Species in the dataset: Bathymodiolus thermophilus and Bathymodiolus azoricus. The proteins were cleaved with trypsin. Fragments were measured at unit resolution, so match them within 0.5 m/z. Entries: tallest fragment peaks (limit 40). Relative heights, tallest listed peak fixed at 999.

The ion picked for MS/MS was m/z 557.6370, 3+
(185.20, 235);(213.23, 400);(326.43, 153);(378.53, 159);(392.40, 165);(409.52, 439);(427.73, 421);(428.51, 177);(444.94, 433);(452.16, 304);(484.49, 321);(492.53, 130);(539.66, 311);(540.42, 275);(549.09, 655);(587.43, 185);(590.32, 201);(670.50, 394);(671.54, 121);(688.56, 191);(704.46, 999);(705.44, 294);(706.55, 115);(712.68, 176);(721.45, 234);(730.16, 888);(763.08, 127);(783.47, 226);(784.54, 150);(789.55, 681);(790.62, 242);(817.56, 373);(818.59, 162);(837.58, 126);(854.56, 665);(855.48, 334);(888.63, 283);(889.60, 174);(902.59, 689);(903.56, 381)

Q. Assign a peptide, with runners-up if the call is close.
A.
1. LVLDNDIALNNDITK, probability 0.99

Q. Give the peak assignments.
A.
* 185.20 = a2
* 213.23 = b2
* 326.43 = b3
* 392.40 = b7²⁺
* 409.52 = y7²⁺
* 427.73 = b8²⁺
* 444.94 = y8²⁺
* 484.49 = b9²⁺
* 492.53 = y9-H2O²⁺
* 590.32 = y5
* 670.50 = b6
* 671.54 = b6 iso1
* 704.46 = y6
* 705.44 = y6 iso1
* 712.68 = b13²⁺
* 730.16 = y13²⁺
* 763.08 = b14²⁺
* 783.47 = b7
* 817.56 = y7
* 818.59 = y7 iso1
* 854.56 = b8
* 855.48 = b8 iso1
* 888.63 = y8
* 889.60 = y8 iso1